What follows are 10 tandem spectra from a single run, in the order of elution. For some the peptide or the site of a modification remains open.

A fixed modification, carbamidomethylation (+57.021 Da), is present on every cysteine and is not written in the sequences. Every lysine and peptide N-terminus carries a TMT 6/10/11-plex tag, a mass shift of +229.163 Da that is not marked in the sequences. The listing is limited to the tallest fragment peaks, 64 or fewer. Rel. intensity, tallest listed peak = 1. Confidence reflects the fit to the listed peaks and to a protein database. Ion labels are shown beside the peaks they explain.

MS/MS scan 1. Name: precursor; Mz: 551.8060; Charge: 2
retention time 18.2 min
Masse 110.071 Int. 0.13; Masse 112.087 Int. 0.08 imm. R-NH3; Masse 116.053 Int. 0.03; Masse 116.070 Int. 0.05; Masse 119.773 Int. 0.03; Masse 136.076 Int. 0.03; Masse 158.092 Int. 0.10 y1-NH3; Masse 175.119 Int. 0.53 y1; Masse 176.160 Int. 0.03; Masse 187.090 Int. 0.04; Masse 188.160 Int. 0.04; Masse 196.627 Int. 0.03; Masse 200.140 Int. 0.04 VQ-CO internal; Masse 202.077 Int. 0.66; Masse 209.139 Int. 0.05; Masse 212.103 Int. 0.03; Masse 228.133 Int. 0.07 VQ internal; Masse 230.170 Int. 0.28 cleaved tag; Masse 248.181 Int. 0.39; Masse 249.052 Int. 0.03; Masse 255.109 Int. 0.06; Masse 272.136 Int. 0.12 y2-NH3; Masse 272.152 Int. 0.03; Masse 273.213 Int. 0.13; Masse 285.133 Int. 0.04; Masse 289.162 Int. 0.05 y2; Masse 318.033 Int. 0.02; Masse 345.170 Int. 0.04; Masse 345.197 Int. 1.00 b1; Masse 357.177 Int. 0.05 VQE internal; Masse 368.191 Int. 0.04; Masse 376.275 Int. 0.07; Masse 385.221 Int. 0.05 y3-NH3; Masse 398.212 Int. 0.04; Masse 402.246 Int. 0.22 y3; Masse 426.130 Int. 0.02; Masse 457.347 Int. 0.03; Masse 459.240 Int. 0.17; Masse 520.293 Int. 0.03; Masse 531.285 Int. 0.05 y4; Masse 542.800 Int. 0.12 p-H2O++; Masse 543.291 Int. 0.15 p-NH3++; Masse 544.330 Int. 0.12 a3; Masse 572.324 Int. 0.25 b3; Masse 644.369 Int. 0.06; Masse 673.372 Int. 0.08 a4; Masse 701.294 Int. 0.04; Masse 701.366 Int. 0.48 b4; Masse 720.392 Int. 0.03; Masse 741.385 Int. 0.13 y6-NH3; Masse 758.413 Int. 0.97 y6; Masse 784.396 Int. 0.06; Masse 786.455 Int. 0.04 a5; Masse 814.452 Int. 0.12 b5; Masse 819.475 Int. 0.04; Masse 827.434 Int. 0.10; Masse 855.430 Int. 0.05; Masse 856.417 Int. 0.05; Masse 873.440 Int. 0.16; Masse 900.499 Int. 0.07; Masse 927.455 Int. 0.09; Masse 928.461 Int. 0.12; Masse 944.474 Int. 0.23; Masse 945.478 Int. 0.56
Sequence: DVQELNR (0.60) or another sequence or form (0.40)
Observed mass: 1101.597 Da

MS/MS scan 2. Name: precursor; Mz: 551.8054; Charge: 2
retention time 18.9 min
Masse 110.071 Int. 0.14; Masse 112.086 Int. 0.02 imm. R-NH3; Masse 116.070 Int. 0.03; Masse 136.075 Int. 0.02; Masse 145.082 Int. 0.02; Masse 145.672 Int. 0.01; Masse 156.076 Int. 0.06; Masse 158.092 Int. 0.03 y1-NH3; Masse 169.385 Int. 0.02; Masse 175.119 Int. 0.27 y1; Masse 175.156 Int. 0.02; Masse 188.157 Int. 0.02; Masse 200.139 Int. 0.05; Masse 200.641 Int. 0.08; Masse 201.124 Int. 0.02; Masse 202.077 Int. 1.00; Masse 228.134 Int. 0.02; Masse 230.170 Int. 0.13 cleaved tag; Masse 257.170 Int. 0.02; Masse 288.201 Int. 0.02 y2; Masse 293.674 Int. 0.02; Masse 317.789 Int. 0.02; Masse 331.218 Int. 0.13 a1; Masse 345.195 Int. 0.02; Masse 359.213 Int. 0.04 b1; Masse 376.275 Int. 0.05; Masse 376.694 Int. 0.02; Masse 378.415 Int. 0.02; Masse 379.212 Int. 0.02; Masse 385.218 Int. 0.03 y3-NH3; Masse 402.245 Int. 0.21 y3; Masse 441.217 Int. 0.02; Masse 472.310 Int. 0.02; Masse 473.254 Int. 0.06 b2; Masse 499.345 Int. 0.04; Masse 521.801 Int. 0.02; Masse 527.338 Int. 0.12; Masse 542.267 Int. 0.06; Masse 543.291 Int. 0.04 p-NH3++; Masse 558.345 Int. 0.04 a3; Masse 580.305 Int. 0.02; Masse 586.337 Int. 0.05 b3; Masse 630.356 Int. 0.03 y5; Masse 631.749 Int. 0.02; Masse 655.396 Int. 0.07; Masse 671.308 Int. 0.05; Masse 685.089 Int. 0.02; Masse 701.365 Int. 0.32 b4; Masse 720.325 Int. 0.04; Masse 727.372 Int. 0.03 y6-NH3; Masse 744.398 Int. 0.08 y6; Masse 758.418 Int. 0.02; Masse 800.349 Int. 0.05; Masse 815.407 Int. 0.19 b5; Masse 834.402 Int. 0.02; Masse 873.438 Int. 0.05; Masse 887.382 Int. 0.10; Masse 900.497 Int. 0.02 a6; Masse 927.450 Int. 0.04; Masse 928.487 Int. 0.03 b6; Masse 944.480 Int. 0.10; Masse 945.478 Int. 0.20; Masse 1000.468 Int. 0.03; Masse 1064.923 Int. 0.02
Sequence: ENLDNIR (0.85) or another sequence or form (0.15)
Mass error: -1.7 ppm
Observed mass: 1101.596 Da

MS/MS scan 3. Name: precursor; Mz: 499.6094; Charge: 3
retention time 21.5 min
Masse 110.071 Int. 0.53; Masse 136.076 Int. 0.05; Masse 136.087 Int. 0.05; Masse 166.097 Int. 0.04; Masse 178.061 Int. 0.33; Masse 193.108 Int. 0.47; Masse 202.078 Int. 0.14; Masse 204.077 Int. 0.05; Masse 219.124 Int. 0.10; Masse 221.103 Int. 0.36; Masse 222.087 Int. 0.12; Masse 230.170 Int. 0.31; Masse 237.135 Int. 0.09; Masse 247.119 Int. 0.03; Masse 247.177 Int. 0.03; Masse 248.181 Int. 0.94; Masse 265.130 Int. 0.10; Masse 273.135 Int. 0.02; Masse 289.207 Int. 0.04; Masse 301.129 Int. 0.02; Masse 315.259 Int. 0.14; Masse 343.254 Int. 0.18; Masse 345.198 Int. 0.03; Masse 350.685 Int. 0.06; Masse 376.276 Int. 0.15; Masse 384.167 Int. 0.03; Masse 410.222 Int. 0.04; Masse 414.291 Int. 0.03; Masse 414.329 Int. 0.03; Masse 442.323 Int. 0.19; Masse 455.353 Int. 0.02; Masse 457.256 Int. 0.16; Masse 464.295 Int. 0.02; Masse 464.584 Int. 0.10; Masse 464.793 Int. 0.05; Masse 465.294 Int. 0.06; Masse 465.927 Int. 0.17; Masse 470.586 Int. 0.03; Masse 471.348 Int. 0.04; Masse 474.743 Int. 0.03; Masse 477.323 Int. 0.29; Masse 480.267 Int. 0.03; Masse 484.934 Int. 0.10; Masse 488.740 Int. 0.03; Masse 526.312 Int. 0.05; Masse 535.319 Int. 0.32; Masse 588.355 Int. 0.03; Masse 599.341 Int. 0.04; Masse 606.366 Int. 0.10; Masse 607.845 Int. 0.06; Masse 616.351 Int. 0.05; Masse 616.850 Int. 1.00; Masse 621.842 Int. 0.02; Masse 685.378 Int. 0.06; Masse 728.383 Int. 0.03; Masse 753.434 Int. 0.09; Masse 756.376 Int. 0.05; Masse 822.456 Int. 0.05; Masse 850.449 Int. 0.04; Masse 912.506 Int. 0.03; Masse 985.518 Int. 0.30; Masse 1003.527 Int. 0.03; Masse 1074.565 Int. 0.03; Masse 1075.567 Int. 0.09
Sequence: not identified
Observed mass: 1495.806 Da

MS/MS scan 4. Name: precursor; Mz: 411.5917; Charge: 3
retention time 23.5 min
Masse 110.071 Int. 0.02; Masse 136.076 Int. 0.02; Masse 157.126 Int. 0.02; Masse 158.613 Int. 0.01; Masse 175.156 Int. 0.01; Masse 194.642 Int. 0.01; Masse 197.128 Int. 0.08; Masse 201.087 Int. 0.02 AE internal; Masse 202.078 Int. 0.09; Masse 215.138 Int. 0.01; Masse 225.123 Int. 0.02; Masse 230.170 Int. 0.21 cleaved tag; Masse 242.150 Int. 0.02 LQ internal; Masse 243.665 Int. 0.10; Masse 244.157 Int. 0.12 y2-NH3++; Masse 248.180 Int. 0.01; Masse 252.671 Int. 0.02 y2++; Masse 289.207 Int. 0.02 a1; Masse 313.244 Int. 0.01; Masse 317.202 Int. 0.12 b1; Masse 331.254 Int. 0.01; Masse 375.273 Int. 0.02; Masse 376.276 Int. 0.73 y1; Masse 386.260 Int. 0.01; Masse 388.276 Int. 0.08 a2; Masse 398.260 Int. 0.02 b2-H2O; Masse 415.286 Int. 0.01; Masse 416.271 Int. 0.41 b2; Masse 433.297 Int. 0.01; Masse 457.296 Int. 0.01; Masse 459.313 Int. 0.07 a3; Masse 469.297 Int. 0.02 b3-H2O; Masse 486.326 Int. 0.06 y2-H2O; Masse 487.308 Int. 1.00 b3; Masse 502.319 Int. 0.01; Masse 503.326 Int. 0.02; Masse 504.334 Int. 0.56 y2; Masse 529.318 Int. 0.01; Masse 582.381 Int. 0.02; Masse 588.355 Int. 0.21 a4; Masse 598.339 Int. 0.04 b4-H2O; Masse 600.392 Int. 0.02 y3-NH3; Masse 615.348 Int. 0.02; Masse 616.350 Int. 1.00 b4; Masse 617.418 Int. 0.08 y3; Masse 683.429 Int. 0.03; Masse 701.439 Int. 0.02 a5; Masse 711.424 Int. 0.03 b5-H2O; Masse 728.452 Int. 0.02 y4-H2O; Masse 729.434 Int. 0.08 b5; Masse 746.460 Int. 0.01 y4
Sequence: SVAELQK (0.95)
Mass error: -0.7 ppm
Observed mass: 1231.753 Da

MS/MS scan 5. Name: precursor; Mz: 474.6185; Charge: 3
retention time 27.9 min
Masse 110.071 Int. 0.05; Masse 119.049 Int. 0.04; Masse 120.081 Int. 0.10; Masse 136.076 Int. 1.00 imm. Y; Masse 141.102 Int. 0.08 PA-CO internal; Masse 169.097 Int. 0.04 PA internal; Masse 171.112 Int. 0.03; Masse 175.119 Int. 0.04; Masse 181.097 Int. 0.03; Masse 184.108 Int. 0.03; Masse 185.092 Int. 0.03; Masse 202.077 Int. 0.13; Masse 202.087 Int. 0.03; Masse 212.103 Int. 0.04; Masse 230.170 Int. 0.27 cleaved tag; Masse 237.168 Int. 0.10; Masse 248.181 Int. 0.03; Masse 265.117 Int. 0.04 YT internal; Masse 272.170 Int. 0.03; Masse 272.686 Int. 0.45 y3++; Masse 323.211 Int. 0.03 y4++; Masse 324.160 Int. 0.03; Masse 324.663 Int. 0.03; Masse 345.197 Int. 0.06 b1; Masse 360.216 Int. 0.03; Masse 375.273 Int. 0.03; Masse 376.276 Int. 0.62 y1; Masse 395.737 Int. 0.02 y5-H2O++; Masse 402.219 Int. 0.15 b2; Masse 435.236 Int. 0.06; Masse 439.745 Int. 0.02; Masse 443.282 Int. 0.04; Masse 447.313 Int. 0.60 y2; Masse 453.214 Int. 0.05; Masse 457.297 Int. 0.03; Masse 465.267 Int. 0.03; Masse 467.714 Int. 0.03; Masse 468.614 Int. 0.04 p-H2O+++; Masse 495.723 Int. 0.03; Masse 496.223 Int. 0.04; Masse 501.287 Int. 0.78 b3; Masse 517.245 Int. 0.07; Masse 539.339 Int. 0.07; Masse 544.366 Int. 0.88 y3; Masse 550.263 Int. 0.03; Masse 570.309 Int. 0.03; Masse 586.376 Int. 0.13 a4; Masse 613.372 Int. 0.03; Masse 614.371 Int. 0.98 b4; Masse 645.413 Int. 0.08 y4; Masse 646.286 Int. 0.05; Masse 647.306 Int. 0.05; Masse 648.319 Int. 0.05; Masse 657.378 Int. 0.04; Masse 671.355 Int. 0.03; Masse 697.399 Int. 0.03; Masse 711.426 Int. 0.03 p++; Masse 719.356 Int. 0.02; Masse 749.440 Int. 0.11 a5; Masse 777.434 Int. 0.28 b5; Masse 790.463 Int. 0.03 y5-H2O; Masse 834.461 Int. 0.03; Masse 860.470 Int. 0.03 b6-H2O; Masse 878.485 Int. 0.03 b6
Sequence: DGVLYTPAK (0.99)
Mass error: +0.4 ppm
Observed mass: 1420.834 Da

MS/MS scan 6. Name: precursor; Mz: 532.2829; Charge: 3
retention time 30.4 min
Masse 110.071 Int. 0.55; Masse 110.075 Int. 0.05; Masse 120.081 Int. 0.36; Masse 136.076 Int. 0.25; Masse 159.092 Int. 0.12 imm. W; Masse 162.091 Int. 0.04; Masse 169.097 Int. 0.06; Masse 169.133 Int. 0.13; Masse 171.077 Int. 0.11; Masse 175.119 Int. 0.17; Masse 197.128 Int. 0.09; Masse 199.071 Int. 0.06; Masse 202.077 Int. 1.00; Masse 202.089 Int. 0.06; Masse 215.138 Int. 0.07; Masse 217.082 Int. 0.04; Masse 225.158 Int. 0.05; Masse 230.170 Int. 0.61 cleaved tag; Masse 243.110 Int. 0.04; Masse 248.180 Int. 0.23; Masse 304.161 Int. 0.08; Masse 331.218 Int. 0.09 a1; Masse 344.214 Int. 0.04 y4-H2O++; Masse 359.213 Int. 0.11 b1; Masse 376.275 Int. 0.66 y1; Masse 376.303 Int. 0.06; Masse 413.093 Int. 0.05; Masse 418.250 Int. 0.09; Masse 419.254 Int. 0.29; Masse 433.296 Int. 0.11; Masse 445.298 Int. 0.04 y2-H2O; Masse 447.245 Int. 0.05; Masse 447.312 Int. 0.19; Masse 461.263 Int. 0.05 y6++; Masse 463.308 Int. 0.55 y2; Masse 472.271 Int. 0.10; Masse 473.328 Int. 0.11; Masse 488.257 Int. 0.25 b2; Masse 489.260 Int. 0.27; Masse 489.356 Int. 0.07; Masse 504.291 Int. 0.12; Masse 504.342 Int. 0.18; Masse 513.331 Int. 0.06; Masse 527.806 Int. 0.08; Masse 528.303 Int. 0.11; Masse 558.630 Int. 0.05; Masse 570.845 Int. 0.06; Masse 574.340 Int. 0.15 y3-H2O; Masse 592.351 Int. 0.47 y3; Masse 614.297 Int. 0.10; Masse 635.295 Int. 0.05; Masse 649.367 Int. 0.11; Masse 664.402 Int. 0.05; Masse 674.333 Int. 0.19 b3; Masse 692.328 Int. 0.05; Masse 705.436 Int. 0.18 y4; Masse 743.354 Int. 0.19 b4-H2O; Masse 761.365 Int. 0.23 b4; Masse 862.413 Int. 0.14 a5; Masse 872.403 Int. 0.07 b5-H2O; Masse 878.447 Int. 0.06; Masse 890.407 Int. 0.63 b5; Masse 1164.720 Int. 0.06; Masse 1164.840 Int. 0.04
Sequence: EEWSEIESK (0.99)
Mass error: -1.5 ppm
Observed mass: 1593.827 Da

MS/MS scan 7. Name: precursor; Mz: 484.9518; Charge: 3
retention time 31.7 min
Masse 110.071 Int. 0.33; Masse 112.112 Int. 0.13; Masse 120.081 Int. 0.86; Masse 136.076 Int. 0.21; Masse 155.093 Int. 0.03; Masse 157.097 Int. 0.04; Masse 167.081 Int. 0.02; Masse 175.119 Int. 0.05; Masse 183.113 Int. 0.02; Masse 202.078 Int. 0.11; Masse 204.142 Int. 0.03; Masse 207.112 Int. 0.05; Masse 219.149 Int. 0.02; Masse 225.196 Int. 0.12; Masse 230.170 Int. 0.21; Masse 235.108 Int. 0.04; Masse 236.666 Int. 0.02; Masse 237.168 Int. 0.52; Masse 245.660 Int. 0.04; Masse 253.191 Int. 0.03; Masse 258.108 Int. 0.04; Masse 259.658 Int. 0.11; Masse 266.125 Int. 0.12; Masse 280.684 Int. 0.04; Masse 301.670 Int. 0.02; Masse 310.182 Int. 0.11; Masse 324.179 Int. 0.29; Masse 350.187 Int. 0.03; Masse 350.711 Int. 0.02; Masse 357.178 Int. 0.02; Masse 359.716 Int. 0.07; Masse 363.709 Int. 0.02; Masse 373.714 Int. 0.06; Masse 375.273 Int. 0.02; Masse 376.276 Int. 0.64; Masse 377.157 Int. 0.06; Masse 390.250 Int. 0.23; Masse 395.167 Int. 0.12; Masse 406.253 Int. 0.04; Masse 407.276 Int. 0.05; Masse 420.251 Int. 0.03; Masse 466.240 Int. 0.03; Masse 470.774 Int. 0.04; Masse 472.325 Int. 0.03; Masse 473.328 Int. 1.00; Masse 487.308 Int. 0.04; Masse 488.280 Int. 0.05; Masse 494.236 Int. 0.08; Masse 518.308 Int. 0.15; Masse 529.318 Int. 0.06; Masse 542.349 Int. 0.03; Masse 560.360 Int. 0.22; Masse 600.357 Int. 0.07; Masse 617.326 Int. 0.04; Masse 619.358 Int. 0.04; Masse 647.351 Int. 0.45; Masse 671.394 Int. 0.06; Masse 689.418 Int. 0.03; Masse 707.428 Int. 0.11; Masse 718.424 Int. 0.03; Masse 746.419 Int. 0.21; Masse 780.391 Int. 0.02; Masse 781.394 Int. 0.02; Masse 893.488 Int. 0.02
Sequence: unidentified
Observed mass: 1451.834 Da
Seems to contain ions of: VAEAAYEAIER (3+, m/z 484.26): 175.119 y1; 488.280 y4; 529.318 b3; 600.357 b4; 617.326 y5; 671.394 b5; 780.391 y6

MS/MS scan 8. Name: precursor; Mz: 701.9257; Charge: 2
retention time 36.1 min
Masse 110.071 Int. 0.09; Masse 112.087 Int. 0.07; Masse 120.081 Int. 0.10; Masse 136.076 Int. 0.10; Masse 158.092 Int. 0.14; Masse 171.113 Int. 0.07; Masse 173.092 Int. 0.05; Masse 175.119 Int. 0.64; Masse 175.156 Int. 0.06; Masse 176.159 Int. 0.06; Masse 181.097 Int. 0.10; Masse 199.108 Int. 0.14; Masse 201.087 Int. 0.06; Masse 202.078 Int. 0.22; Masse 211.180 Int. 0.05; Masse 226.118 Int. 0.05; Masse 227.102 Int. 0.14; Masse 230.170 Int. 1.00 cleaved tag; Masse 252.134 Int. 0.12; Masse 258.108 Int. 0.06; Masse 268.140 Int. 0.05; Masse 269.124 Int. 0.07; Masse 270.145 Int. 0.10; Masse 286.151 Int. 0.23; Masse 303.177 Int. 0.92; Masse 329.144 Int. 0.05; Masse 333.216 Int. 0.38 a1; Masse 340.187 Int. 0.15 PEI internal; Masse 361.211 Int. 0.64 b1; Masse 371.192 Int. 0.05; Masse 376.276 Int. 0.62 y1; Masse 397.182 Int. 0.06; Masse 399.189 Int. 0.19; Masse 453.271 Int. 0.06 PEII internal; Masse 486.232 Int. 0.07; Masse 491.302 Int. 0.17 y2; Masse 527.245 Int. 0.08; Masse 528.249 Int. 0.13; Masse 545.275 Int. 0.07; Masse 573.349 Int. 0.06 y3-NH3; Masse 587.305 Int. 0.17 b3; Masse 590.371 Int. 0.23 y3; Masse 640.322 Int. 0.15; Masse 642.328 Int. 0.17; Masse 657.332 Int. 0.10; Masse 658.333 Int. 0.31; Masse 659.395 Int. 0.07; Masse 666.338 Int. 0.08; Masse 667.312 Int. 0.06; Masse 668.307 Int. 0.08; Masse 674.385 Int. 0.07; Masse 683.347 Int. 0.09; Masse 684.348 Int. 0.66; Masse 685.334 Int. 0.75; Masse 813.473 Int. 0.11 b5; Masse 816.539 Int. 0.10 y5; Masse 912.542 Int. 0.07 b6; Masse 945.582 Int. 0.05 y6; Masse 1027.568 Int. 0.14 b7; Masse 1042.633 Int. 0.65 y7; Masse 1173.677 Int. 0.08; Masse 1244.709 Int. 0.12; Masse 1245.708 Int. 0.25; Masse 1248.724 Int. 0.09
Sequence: MPEIIVDK (0.70) or another sequence or form (0.30)
Observed mass: 1401.837 Da

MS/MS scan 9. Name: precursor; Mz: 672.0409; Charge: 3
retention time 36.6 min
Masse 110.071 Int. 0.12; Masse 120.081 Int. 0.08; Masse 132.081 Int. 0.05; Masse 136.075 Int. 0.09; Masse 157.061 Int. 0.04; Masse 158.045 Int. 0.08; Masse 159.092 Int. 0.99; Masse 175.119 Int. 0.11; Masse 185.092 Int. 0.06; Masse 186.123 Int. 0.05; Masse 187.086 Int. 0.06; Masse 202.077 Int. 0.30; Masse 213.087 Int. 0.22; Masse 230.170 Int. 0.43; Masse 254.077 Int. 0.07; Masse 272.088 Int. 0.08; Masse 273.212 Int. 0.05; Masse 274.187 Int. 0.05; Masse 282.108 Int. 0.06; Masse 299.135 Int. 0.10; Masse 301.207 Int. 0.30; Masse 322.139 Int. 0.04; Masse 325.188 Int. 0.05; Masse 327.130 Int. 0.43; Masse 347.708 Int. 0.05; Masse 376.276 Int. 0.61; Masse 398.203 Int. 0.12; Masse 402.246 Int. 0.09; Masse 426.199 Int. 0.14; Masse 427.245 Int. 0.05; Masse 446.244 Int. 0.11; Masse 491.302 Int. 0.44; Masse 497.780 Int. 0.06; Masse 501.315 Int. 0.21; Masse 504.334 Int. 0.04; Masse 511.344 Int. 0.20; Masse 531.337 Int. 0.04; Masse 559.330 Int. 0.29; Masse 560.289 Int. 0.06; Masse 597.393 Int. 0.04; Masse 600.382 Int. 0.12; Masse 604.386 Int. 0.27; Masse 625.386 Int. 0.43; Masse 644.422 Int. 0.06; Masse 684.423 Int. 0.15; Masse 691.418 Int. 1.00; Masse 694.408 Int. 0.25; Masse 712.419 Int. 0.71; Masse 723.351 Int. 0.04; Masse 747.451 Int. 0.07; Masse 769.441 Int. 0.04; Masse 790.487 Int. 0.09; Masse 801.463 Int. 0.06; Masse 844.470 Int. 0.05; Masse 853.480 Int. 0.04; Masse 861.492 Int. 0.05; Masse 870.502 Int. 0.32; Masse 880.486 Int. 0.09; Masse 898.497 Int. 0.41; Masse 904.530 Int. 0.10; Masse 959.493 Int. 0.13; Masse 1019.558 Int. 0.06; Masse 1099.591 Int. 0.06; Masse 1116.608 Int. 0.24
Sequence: no peptide assigned
Observed mass: 2013.101 Da

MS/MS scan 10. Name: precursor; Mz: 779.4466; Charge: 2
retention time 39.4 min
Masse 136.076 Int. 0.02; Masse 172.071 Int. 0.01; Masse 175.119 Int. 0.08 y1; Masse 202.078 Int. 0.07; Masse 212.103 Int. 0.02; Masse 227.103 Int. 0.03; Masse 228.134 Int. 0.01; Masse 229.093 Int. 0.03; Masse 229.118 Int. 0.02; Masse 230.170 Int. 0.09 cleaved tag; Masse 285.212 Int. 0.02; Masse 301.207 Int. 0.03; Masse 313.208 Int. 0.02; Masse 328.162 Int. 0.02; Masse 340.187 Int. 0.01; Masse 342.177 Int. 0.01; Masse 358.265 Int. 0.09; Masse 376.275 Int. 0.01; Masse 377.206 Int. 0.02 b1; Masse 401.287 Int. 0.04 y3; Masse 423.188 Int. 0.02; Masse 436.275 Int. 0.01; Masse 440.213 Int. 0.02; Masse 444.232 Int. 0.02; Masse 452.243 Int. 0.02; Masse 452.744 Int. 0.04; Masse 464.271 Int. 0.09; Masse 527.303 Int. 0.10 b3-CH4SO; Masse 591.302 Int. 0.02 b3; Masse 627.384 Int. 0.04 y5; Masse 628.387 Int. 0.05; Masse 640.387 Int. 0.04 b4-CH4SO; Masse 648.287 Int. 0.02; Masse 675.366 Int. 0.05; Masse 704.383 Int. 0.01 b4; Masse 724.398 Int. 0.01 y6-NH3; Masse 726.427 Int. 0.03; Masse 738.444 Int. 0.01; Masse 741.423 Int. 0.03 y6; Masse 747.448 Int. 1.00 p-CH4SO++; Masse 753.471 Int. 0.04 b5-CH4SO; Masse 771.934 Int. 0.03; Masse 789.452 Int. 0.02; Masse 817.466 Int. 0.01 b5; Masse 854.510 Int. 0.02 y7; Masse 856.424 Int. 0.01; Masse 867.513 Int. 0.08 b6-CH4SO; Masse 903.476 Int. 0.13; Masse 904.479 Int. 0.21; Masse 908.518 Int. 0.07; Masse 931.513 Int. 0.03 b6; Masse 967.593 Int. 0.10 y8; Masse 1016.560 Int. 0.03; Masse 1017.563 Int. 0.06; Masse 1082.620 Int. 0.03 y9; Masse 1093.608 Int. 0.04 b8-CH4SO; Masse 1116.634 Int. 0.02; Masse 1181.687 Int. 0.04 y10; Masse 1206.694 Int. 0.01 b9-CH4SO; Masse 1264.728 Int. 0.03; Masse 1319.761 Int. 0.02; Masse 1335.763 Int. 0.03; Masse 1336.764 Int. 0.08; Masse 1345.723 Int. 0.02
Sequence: M(ox)VDLLNPEILR (0.90)
Mass error: -0.8 ppm
Observed mass: 1556.879 Da

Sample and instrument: This one is from Chryseobacterium sp. P567. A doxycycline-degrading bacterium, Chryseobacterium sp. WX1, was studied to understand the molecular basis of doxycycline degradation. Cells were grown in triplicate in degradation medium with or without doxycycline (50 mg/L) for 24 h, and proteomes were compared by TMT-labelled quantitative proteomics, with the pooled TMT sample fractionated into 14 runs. Proteolysis: trypsin. Run on Orbitrap Exploris 480, fragmented with HCD.